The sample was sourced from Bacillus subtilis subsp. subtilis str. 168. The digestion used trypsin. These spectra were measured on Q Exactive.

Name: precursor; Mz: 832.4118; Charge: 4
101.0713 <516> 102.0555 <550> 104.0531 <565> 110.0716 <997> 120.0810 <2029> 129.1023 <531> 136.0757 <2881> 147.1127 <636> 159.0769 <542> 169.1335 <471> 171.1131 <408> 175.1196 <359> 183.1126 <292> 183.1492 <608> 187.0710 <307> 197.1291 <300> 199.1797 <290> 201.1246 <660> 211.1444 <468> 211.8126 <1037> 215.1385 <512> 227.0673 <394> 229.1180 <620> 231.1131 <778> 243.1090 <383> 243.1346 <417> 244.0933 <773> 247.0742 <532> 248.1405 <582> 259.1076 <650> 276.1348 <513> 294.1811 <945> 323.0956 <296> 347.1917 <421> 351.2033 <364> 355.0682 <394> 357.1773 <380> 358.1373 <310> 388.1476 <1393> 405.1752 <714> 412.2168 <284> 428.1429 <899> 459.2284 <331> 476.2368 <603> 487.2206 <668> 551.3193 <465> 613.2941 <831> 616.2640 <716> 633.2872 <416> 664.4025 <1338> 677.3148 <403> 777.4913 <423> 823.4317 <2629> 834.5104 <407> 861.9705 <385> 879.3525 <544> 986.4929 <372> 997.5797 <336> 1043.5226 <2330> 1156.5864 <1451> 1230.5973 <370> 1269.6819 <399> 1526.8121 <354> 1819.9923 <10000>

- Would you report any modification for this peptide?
  Nope.

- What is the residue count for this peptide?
  Number of residues: 30.

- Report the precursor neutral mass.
  First m/z − 1.00728, then × 4: 3325.618 Da.

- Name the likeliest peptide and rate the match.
  QFEVEMDASNQDLPPVGSLILGYPIHEAEK (confident)

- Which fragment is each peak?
  101.0713 -> a1; 102.0555 -> imm E; 104.0531 -> imm M; 110.0716 -> imm H; 120.0810 -> imm F; 129.1023 -> y1-H2O; 136.0757 -> imm Y; 147.1127 -> y1; 159.0769 -> internal AS; 169.1335 -> internal PV-CO; 171.1131 -> internal LG; 183.1126 -> internal SL-H2O; 183.1492 -> internal LP-CO; 187.0710 -> internal DA; 197.1291 -> internal PV; 201.1246 -> internal SL; 211.1444 -> internal LP; 229.1180 -> internal EV; 243.1090 -> internal NQ; 244.0933 -> internal QD; 247.0742 -> internal MD; 248.1405 -> a2; 259.1076 -> b2-NH3; 276.1348 -> b2; 294.1811 -> internal PPV; 347.1917 -> y3; 351.2033 -> internal PPVG; 357.1773 -> internal QDL; 358.1373 -> internal NQD; 388.1476 -> b3-NH3; 405.1752 -> b3; 412.2168 -> y7^2+; 476.2368 -> y4; 487.2206 -> b4-NH3; 551.3193 -> internal PPVGSL; 613.2941 -> y5; 616.2640 -> b5-NH3; 633.2872 -> b5; 823.4317 -> y7; 861.9705 -> y16^2+; 879.3525 -> b7; 986.4929 -> y8; 1043.5226 -> y9; 1156.5864 -> y10; 1269.6819 -> y11; 1526.8121 -> y14; 1819.9923 -> y17

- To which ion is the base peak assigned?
  Peak at m/z 1819.9923, assigned y17: the last 17 residues (PPVGSLILGYPIHEAEK), charge 1+.